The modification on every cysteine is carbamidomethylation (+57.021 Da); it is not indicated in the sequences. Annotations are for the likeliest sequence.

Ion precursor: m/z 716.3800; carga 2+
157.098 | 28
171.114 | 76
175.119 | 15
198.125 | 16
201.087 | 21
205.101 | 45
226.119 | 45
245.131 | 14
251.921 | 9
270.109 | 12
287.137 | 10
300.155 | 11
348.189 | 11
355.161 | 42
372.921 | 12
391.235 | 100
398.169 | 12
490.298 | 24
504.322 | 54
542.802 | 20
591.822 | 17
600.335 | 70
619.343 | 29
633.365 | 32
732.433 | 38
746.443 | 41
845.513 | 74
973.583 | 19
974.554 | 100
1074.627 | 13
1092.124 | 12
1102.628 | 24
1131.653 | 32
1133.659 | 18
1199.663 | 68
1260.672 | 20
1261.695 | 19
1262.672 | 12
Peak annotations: 974.554 -> y8, 845.513 -> y7, 600.335 -> y10^2+, 1199.663 -> y10, 226.119 -> internal PQ, 205.101 -> a2, 355.161 -> internal PQE, 732.433 -> y6, 619.343 -> y5, 490.298 -> y4, 1102.628 -> y9, 542.802 -> y9-H2O^2+, 591.822 -> y10-NH3^2+, 198.125 -> internal PQ-CO, 175.119 -> y1
Putative IDs:
1. TMPQEILELTTR | 0.99
Formula: C61H106N16O21S | Bonds covered: 8 of 11 | Neutral mass: 1430.745 Da | Order taken from the database: T1-M2, L9-T11

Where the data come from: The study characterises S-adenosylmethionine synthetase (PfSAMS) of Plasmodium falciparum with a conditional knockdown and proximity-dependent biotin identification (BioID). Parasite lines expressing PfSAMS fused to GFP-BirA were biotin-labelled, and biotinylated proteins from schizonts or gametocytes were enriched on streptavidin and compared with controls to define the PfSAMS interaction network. Cleavage enzyme: trypsin. Method used for fragmentation: HCD.